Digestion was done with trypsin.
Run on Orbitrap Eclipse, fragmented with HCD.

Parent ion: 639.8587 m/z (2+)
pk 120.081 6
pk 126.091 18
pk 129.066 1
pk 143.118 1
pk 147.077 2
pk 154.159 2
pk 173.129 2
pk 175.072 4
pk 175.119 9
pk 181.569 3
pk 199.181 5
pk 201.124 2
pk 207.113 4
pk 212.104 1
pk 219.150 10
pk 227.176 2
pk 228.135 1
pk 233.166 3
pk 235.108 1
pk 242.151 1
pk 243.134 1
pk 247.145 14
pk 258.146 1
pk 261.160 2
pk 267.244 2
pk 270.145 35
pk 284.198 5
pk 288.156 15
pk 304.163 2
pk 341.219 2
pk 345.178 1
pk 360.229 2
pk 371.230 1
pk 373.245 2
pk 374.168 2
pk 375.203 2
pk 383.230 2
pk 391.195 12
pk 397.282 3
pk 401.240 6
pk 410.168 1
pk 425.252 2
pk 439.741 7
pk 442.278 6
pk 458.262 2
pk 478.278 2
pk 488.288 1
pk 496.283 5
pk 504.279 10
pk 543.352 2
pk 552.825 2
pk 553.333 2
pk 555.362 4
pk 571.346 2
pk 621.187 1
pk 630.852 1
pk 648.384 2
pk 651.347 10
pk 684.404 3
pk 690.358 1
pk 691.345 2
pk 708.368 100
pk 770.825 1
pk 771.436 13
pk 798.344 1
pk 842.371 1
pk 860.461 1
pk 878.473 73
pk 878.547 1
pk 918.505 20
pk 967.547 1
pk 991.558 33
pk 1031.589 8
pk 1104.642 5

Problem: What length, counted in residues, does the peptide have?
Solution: Residues: 11.

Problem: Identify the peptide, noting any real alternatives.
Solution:
  SSLLK(+42.01)GFLSER, probability 0.99

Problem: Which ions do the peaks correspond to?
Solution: 120.081 (immonium F), 126.091 (immonium K(ac)-NH3), 143.118 (immonium K(ac)), 147.077 (a2), 173.129 (internal SL-CO), 175.072 (b2), 175.119 (y1), 199.181 (internal LL-CO), 201.124 (internal SL), 227.176 (internal LL), 228.135 (internal K(+42.01)G), 233.166 (internal FL-CO), 261.160 (internal FL), 270.145 (b3-H2O), 284.198 (internal LK(+42.01)), 288.156 (b3), 304.163 (y2), 341.219 (internal LK(+42.01)G), 373.245 (a4), 374.168 (y3-NH3), 375.203 (internal K(+42.01)GF), 383.230 (b4-H2O), 391.195 (y3), 397.282 (internal LLK(+42.01)), 401.240 (b4), 439.741 (y7++), 488.288 (internal LK(+42.01)GF), 496.283 (y8++), 504.279 (y4), 543.352 (a5), 552.825 (y9++), 553.333 (b5-H2O), 571.346 (b5), 630.852 (p-H2O++), 651.347 (y5), 690.358 (y6-H2O), 691.345 (y6-NH3), 708.368 (y6), 860.461 (y7-H2O), 878.473 (y7), 991.558 (y8), 1104.642 (y9)

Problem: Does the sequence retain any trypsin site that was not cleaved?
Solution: No missed sites.

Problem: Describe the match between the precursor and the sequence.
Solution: Theory gives m/z 639.8563; the error is then +3.8 ppm.

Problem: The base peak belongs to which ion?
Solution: The ion at m/z 708.368 is y6, corresponding to the last 6 residues (GFLSER), charge 1+.

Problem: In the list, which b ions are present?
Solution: b2, b3, b4 and b5.